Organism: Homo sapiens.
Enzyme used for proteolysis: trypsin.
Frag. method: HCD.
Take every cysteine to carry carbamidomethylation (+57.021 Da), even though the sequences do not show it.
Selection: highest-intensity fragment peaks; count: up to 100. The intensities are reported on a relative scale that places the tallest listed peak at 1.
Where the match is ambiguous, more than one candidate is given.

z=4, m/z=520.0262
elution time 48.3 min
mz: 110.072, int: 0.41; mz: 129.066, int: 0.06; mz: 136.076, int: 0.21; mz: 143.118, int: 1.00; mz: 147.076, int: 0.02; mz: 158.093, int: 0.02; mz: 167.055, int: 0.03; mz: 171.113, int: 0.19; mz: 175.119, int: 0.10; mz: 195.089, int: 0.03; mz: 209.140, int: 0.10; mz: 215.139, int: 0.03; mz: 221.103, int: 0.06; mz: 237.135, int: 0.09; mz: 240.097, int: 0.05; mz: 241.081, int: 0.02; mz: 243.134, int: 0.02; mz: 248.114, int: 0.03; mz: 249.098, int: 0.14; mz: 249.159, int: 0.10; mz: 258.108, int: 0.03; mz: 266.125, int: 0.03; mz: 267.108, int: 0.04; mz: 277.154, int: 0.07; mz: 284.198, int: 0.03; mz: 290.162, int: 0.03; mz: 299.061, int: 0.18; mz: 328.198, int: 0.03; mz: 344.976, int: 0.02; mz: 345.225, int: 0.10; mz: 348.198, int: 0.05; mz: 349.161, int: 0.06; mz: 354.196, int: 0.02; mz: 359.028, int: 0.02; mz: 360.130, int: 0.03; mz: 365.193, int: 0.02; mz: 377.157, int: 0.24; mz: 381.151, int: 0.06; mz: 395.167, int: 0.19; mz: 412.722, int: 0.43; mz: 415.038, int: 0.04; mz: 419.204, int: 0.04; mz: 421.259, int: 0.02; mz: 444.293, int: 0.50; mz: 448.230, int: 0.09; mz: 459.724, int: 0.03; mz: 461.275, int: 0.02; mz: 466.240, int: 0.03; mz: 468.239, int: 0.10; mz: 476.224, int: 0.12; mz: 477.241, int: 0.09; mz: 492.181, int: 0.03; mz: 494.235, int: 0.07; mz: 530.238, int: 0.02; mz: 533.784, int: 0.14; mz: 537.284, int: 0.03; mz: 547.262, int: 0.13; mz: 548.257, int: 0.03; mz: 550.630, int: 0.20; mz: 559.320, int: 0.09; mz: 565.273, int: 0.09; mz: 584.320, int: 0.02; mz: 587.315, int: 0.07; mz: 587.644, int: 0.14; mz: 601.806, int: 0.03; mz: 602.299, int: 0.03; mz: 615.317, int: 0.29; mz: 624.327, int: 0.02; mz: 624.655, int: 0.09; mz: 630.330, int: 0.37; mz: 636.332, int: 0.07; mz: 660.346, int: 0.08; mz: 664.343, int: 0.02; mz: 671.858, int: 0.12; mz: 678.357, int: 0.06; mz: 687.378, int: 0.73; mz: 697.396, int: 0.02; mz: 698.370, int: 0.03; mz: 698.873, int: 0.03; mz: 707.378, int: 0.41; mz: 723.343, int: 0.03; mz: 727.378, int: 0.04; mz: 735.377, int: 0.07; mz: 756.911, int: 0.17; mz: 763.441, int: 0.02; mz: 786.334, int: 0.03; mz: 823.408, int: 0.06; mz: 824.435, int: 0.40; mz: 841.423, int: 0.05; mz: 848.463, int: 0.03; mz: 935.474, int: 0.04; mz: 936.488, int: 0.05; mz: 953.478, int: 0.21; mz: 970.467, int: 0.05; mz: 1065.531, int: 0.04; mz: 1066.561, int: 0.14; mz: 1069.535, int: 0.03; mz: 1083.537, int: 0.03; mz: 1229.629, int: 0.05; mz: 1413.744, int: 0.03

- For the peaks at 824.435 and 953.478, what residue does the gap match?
  The residue mass of glutamate (E) is 129.043, which matches the gap of 129.043.

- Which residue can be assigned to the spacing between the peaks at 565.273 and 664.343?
  They sit 99.070 apart, and that matches valine (V) (residue mass 99.068).

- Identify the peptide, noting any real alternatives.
  GLEQHVALYLEHGADVGLR
Assignment confidence: 0.99
Next best: none

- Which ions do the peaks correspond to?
  143.118 is a(2) | 687.378 is y(7) | 444.293 is y(4) | 412.722 is y(8)++ | 707.378 is y(13)++ | 110.072 is imm(H) | 824.435 is y(8) | 615.317 is y(11)++ | 377.157 is internal EQH-H2O | 136.076 is imm(Y) | 953.478 is y(9) | 550.630 is y(15)+++ | 395.167 is internal EQH | 171.113 is b(2) | 756.911 is y(14)++ | 533.784 is y(10)++ | 1066.561 is y(10) | 249.098 is internal EH-H2O | 547.262 is b(5)-H2O | 671.858 is y(12)++ | 209.140 is internal HV-CO | 249.159 is internal LY-CO | 175.119 is y(1) | 345.225 is y(3) | 468.239 is y(9)-H2O++ | 565.273 is b(5) | 237.135 is internal HV | 559.320 is y(5) | 477.241 is y(9)++ | 636.332 is y(17)+++ | 494.235 is internal EQHV | 735.377 is b(7) | 277.154 is internal LY | 129.066 is internal GA | 381.151 is internal HGAD | 1229.629 is y(11) | 240.097 is internal EQ-H2O | 267.108 is internal EH | 935.474 is y(9)-H2O | 848.463 is b(8) | 1413.744 is y(13) | 215.139 is internal LE-CO | 328.198 is y(3)-NH3 | 284.198 is internal VAL | 195.089 is internal HG | 698.873 is y(13)-H2O++ 13C | 266.125 is internal QH | 258.108 is internal EQ | 698.370 is y(13)-H2O++ | 664.343 is b(6) | 158.093 is y(1)-NH3 | 243.134 is internal LE | 365.193 is internal QHV | 461.275 is internal ALYL

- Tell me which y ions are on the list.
  y1, y3, y4, y5, y7, y8, y9, y10, y11, y12, y13, y14, y15 and y17.

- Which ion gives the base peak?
  m/z 143.118 is assigned as a(2), that is, the first 2 residues (GL), charge 1+, minus CO.

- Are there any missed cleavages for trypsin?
  No missed cleavages.

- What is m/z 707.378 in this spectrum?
  Peak at m/z 707.378, assigned y(13)++: the last 13 residues (ALYLEHGADVGLR), charge 2+.